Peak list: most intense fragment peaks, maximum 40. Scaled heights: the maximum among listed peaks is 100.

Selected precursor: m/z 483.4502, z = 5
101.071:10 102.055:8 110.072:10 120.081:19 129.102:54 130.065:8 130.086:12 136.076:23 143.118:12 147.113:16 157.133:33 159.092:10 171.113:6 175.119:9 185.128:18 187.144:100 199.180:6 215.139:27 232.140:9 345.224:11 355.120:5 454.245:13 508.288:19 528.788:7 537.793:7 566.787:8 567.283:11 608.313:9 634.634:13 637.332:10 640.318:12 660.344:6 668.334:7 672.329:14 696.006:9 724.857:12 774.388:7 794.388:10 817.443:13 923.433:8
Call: TLLALGC[Carbamidomethyl]HVGMADEKAEDNLKK
Assignment confidence: highly likely, 90%
Not ruled out: none found
Modifications: carbamidomethylation on C7
Molecular formula: C102H173N29O34S2
Error: +0.2 ppm
Share of listed intensity explained: 64%
Backbone bonds with an ion: 9 of 21
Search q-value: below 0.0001
Source protein: Ryanodine receptor 1 (Ryr1, E9PZQ0)
Species: Mus musculus
Annotated peaks: immonium E 102.055; immonium H 110.072; y1-H2O 129.102; y1-NH3 130.086; internal LG-CO 143.118; y1 147.113; internal LA-CO 157.133; internal LG 171.113; internal LA 185.128; a2 187.144; b2 215.139; internal GC[Carbamidomethyl]H 355.120; y9-H2O++ 528.788; y9++ 537.793; y17+++ 634.634; y18+++ 672.329; y19+++ 696.006; y13++ 724.857; y14++ 774.388; y7 817.443

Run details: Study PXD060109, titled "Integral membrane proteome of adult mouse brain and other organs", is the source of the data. This sample is of Mus musculus origin. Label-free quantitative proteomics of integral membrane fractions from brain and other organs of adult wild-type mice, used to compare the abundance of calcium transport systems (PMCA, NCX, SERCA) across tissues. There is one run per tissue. Sample details: genotype: wild type; material: skeletal muscle; extract: integral membrane fraction (carbonate-extracted); time: adult. The proteins had been digested by trypsin.